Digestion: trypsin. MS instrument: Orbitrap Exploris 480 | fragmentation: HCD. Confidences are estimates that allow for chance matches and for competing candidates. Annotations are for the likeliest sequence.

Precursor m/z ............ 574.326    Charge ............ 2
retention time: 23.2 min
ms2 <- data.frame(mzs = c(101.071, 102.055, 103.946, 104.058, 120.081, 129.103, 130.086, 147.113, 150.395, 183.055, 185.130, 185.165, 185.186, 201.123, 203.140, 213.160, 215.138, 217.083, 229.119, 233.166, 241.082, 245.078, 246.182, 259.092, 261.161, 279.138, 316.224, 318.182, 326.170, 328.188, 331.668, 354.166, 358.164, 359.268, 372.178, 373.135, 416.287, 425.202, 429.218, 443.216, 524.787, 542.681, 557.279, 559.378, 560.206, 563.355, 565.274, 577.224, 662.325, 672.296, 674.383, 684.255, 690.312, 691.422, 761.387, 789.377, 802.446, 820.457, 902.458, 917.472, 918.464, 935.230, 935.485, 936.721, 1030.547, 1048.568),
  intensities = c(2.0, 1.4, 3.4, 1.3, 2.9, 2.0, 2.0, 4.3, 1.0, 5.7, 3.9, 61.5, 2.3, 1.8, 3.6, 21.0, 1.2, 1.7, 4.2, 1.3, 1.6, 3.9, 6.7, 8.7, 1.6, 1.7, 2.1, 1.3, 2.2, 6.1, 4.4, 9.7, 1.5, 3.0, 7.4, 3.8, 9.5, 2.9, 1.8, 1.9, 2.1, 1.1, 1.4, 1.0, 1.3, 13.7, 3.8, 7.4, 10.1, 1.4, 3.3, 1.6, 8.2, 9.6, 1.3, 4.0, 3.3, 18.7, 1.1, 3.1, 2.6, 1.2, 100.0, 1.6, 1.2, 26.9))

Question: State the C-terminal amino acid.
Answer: K = lysine.

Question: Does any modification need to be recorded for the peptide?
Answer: Negative.

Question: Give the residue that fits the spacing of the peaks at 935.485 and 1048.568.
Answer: A difference of 113.083 is observed; it matches leucine or isoleucine (L/I), residue mass 113.084.

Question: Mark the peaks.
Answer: y1 +K = 147.113, y2 +V = 246.182, y3 +I = 359.268, y4 +G = 416.287, y5 +F = 563.355, y7 +EQ = 820.457, y8 +D = 935.485, y9 +L = 1048.568, y9^2 = 524.787, b2 +VL = 213.160, b3 +D = 328.188, b7 = 789.377, b8 +I = 902.458, y1-H2O = 129.103, y1-NH3 = 130.086, y6-NH3 = 674.383, y7-H2O = 802.446, y8-H2O = 917.472, y8-NH3 = 918.464, a2 = 185.165, a7 = 761.387, int LD-CO = 201.123, int DE-CO = 217.083, int LD = 229.119, int DE = 245.078, int FGI = 318.182, int LDE = 358.164, int DEQ = 373.135, Imm-Q = 101.071, Imm-E = 102.055, Imm-F = 120.081

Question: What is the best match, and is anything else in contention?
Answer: VLDEQFGIVK - 0.99

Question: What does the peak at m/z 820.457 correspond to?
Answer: m/z 820.457 is assigned as y7, that is, the last 7 residues (EQFGIVK), charge 1+.